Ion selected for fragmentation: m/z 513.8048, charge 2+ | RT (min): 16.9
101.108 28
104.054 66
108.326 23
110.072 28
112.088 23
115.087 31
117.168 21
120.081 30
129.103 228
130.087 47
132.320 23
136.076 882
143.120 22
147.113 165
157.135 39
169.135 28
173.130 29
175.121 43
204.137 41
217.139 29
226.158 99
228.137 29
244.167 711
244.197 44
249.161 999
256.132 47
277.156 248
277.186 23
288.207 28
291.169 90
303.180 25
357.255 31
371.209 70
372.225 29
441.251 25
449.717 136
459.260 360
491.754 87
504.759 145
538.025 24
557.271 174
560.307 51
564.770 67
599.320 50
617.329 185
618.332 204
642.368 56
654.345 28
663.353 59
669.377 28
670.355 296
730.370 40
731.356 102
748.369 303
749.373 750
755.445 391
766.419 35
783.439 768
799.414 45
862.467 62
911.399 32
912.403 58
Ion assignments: 783.439 b7, 244.167 y2, 755.445 a7, 670.355 b6, 129.103 y1-H2O, 557.271 b5, 147.113 y1, 226.158 y2-H2O, 371.209 b3, 130.087 y1-NH3, 766.419 b7-NH3, 357.255 y3, 101.108 imm(K), 112.088 imm(R-NH3)
Assignment: RVDGELLPK
ID confidence: confident
Chemical formula: C45H79N13O14; Precursor error: +7.9 ppm; Bond coverage: 5 of 8; Stretches of unproven order: R1-D3, G4-E5

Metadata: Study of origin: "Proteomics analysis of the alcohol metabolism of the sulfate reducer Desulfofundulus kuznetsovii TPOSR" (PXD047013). Sample organism: Desulfofundulus sp. TPOSR. Sample details: strain: TPOSR (DSM 110707); genome: GCF_011393055.1; material: cells; treatment: lactate (20 mM) as electron donor; time: mid-exponential phase. Proteins were subjected to digestion with trypsin. Acquisition: HCD on Orbitrap Exploris 480.